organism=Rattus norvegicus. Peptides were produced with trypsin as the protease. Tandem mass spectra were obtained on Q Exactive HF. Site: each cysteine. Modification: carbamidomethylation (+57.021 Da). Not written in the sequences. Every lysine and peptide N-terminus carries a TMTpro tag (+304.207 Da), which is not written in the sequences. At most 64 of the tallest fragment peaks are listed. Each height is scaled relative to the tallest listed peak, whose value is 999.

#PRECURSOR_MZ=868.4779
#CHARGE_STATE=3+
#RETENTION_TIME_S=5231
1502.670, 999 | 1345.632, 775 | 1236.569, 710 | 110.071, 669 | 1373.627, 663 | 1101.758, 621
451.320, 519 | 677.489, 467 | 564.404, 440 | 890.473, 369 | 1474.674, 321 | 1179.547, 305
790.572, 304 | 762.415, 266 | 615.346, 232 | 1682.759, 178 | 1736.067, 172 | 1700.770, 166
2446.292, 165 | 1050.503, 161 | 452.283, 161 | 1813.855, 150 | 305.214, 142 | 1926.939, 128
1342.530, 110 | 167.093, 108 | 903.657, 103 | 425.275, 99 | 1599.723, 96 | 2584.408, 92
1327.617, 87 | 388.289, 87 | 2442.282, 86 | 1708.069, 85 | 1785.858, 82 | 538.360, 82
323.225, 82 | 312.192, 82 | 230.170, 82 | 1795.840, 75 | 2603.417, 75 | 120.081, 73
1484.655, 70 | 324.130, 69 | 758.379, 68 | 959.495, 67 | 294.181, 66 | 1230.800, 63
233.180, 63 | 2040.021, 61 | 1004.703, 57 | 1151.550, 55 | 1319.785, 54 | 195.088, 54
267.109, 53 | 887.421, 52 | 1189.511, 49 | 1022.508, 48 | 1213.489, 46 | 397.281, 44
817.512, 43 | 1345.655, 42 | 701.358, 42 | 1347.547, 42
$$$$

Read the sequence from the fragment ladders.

Converting the precursor at m/z 868.4779 (3+) to neutral mass gives 2602.412 Da.

Beginning at water plus a proton (19.018), read the y ions from the C-terminus:
y1 451.320: +432.302 = K(+304.21)
y2 564.404: +113.084 = L/I
y3 677.489: +113.085 = L/I
y4 790.572: +113.083 = L/I
y5 903.657: +113.085 = L/I
y6 1004.703: +101.046 = T
y7 1101.758: +97.055 = P
y8 1230.800: +129.042 = E
Step from the last y ion to MH+: 1372.62 = a gap of unknown composition

Reading from the N-terminal end, the b series starts at a proton (1.007):
b1 452.283: +451.276 = F with the terminal +304.21
b2 615.346: +163.063 = Y
b3 762.415: +147.069 = F
b4 890.473: +128.058 = Q
b5 1050.503: +160.030 = C(+57.02)
b6 1179.547: +129.044 = E
b7 1236.569: +57.022 = G
b8 1373.627: +137.058 = H
b9 1502.670: +129.043 = E
b10 1599.723: +97.053 = P
b11 1700.770: +101.047 = T
b12 1813.855: +113.085 = L/I
b13 1926.939: +113.084 = L/I
b14 2040.021: +113.082 = L/I
Taking water and the last b ion from MH+ leaves 545.39 = tentatively K(+304.21) + L/I, order unknown

The match is the peptide FYFQCEGHEPTLLLIK. Its calculated mass is 2602.411 Da. Caveat: nothing in these steps tells L from I.

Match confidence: very high, 99%
Ion assignments: 110.07 is imm H | 120.08 is imm F | 167.09 is internal-GH-CO | 195.09 is internal-GH | 267.11 is internal-HE | 294.18 is internal-PTL-H2O | 305.21 is tag ion | 312.19 is internal-PTL | 324.13 is internal-EGH | 425.28 is internal-PTLL | 451.32 is y1 | 452.28 is b1 | 538.36 is internal-PTLLL | 564.40 is y2 | 615.35 is b2 | 677.49 is y3 | 762.42 is b3 | 790.57 is y4 | 890.47 is b4 | 903.66 is y5 | 1004.70 is y6 | 1022.51 is a5 | 1050.50 is b5 | 1101.76 is y7 | 1151.55 is a6 | 1179.55 is b6 | 1230.80 is y8 | 1236.57 is b7 | 1345.63 is a8 | 1373.63 is b8 | 1474.67 is a9 | 1484.66 is b9-H2O | 1502.67 is b9 | 1599.72 is b10 | 1682.76 is b11-H2O | 1700.77 is b11 | 1785.86 is a12 | 1795.84 is b12-H2O | 1813.86 is b12 | 1926.94 is b13 | 2040.02 is b14 | 2603.42 is parent